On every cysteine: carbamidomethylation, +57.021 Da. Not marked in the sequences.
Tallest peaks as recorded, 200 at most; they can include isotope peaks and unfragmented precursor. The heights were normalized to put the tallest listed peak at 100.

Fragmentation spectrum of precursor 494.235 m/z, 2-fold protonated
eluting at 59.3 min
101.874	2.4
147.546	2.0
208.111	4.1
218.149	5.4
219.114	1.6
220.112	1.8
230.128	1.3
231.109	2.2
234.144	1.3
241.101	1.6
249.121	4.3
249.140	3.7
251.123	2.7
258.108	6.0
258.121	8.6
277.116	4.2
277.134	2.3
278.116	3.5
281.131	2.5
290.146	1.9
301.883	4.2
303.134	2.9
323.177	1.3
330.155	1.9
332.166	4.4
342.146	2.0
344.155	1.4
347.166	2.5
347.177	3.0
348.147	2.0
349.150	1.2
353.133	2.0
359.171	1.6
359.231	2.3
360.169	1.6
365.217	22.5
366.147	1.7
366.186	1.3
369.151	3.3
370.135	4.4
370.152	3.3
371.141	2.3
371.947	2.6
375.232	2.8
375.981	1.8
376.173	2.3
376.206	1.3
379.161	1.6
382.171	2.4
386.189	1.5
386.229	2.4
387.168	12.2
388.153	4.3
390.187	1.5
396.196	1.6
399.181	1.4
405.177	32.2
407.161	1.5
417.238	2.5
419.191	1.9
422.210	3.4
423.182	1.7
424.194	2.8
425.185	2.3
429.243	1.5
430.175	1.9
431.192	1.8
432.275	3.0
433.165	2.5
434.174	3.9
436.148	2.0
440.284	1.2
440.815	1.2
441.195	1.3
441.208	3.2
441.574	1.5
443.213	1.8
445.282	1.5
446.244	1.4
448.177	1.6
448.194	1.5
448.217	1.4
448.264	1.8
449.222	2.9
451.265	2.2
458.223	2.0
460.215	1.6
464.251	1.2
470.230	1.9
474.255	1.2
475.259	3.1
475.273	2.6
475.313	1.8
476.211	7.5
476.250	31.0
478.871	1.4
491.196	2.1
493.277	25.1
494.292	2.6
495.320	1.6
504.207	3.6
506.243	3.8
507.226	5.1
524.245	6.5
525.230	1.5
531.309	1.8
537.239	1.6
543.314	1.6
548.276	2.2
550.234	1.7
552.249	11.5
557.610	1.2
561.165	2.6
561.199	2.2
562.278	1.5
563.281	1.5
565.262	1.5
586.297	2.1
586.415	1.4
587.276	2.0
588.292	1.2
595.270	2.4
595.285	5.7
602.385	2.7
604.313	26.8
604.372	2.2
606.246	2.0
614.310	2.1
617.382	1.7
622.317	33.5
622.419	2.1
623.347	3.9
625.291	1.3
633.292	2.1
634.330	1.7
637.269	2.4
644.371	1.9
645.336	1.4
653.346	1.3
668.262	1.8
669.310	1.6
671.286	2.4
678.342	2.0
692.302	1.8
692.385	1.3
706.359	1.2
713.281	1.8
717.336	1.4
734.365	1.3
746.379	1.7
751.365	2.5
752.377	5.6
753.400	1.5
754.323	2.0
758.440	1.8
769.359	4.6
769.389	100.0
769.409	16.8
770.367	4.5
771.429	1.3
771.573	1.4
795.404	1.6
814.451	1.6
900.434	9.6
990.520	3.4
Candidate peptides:
1) SMFEQFAK (0.98)
PTMs: none
Monoisotopic mass: 986.4532 Da
Bonds covered: 5 of 7
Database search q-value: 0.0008
Precursor neutral mass: 986.455 Da
Stretches of unproven order: E4-Q5, A7-K8
Labelled peaks: 218.149 (y2); 219.114 (int(FA)); 249.121 (int(FE-CO)); 258.108 (int(EQ)); 277.116 (int(FE)); 365.217 (y3); 366.147 (b3); 387.168 (int(FEQ-H2O)); 405.177 (int(FEQ)); 476.211 (int(EQFA)); 476.250 (y4-NH3); 604.313 (y5-H2O); 622.317 (y5); 751.365 (y6-H2O); 769.389 (y6); 900.434 (y7)

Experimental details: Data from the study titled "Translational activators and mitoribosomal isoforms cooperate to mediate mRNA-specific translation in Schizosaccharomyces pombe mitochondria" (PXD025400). Organism of origin: Schizosaccharomyces pombe 927. The sample: material: mitochondria; extract: anti-cMyc immunoprecipitate. Protease for the digest: trypsin. MS used: timsTOF Pro.